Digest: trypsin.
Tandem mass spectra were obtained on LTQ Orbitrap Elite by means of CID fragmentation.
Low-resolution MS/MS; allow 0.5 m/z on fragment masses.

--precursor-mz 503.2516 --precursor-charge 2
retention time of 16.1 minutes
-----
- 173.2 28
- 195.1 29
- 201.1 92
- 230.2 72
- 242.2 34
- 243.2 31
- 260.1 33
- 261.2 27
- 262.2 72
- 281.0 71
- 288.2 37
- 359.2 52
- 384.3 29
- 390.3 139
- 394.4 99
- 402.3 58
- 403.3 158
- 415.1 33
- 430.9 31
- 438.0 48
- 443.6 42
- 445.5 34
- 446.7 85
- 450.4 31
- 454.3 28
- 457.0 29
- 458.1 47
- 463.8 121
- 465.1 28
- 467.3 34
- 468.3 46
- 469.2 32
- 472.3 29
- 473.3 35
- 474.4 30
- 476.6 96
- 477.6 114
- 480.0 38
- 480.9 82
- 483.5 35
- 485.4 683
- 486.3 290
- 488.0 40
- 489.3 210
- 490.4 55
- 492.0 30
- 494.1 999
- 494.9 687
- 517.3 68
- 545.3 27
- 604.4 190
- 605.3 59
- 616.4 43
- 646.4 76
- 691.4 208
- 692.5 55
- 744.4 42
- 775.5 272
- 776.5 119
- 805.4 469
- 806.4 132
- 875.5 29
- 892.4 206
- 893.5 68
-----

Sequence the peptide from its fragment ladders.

Precursor (2+) at m/z 503.2516: neutral mass 1004.489 Da.

Starting from water plus a proton (19.018), the y series reads from the C-terminus:
y2 262.2: +243.2 = maybe D + K/Q, or E + N, or G + W, or R + S; order not shown
y3 390.3: +128.1 = K/Q
y4 489.3: +99.0 = V
y5 604.4: +115.1 = D
y6 691.4: +87.0 = S
y7 805.4: +114.0 = N
y8 892.4: +87.0 = S
Beyond the last y ion, up to the whole peptide (MH+): 113.1 = L/I

We read the b series from the N-terminus, starting from a proton (1.007):
b2 201.1: +200.1 = maybe A + E, or C + P, or L/I + S, or T + V; order not shown
b4 402.3: +201.2 = maybe N + S; order not shown
b5 517.3: +115.0 = D
b6 616.4: +99.1 = V
b7 744.4: +128.0 = K/Q
Gap from the last b ion to MH+ - H2O: 243.1 = maybe D + K/Q, or E + N, or G + W, or R + S; order not shown

From these steps alone: LSNSDV(K/Q)[243.2]. Mass does not tell L from I, so L stands for either.

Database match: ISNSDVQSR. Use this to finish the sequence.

SR accounts for the 243.2 gap (calc. 243.133).
The whole peptide comes to 1004.489 Da, against 1004.489 measured.

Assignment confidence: near certain, 99%
Labelled peaks: a(2) = 173.2 | b(2) = 201.1 | y(2) = 262.2 | b(4)-H2O = 384.3 | y(3) = 390.3 | y(7)-H2O^2 = 394.4 | b(4) = 402.3 | y(7)^2 = 403.3 | y(8)^2 = 446.7 | y(4)-NH3 = 472.3 | y(4) = 489.3 | y(4) 13C = 490.4 | p-H2O^2 = 494.1 | b(5) = 517.3 | y(5) = 604.4 | y(5) 13C = 605.3 | b(6) = 616.4 | y(6) = 691.4 | y(6) 13C = 692.5 | b(7) = 744.4 | y(7) = 805.4 | y(7) 13C = 806.4 | y(8)-NH3 = 875.5 | y(8) = 892.4 | y(8) 13C = 893.5